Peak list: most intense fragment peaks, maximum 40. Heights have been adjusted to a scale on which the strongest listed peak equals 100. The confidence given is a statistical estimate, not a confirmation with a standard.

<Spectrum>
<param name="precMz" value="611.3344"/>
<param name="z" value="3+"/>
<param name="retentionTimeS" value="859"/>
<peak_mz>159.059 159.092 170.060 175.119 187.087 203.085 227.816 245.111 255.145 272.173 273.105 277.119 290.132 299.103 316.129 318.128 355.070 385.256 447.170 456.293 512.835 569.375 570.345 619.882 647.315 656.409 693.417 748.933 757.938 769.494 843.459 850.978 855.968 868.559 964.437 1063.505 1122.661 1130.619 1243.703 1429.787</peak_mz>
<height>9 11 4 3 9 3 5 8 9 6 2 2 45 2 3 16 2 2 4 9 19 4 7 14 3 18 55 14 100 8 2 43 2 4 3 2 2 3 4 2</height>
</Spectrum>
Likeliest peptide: MWEFVDRVISLALPR
Estimated confidence: 0.99
Also possible: none in contention
Chemical formula: C85H134N22O21S | Monoisotopic mass: 1830.9815 Da | Share of listed intensity explained: 87% | Cleavages seen: 14 of 14
Ion assignments:
  159.092 W immonium
  175.119 y1
  255.145 y2-NH3
  272.173 y2
  277.119 internal EF
  290.132 a2
  316.129 internal WE
  318.128 b2
  385.256 y3
  447.170 b3
  456.293 y4
  512.835 y9 2+
  569.375 y5
  570.345 y10 2+
  619.882 y11 2+
  656.409 y6
  693.417 y12 2+
  748.933 y13-H2O 2+
  757.938 y13 2+
  769.494 y7
  850.978 y14 2+
  868.559 y8
  964.437 b7
  1063.505 b8
  1122.661 y10-NH3

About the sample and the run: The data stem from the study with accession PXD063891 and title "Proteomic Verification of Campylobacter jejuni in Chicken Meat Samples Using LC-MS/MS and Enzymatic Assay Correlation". Experimental condition: material: bacterial colonies isolated from retail chicken meat; medium: selective agar, microaerobic, 37 °C; extract: whole-cell lysate, in-gel trypsin digest. The sample was digested using trypsin. What were the spectra measured on? Orbitrap Exploris 240.